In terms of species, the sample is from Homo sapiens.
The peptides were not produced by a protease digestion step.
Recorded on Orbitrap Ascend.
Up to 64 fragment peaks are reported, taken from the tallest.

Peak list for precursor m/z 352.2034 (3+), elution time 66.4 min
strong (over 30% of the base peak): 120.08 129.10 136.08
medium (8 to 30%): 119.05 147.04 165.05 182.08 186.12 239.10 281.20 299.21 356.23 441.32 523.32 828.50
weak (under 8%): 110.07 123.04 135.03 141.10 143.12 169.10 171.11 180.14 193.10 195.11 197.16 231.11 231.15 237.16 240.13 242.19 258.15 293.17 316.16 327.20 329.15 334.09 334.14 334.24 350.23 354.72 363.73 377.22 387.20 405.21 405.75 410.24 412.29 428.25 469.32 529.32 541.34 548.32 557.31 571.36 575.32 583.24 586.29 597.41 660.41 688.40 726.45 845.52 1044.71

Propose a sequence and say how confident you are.
  GKLGLKEFY, 99%

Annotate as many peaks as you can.
136.08 imm Y | 120.08 imm F | 182.08 y_1 | 441.32 a_5 | 186.12 b_2 | 281.20 b_3-H2O | 299.21 b_3 | 356.23 b_4 | 143.12 internal-LG-CO | 726.45 b_7 | 240.13 internal-KE-H2O | 469.32 b_5 | 405.21 internal-KEF | 428.25 internal-GLKE | 242.19 internal-KL | 387.20 internal-KEF-H2O | 586.29 y_4 | 258.15 internal-KE | 412.29 internal-KLGL | 171.11 internal-LG | 597.41 b_6 | 363.73 b_7 2+ | 329.15 y_2 | 354.72 b_7-H2O 2+ | 141.10 b_3-H2O 2+ | 169.10 b_2-NH3